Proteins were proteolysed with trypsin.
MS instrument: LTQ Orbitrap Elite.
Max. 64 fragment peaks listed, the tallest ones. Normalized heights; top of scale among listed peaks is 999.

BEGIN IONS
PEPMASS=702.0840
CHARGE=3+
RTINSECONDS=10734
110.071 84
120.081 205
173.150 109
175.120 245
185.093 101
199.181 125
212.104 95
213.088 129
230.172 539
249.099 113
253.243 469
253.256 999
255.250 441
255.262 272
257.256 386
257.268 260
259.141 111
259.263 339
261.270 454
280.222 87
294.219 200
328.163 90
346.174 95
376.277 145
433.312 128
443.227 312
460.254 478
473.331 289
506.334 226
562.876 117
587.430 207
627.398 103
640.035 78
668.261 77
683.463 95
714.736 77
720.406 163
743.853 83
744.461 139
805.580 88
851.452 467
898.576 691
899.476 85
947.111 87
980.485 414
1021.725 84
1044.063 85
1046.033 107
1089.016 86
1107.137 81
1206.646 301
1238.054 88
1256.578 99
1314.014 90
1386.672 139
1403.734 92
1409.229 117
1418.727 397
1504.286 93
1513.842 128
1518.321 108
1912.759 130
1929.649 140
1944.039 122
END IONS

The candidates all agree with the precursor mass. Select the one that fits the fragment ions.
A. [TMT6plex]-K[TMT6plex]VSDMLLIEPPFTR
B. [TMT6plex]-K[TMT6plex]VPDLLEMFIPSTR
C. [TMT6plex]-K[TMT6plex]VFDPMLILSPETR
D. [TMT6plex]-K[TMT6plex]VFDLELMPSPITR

Which one? B, [TMT6plex]-K[TMT6plex]VPDLLEMFIPSTR. Counting the matched b and y ions gives 5 for A, 13 for B, 4 for C and 4 for D.

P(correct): 99%
Explained peaks:
ion	m/z
y1	175.120
y4	460.254
y6	720.406
y7	851.452
y8	980.485
y10	1206.646
y12	1418.727
b1	587.430
b1^2	294.219
b4	898.576
b5^2	506.334
b6^2	562.876
b7^2	627.398
y2-17	259.141
y3-17	346.174
y4-17	443.227
immonium F	120.081
cleaved tag	230.172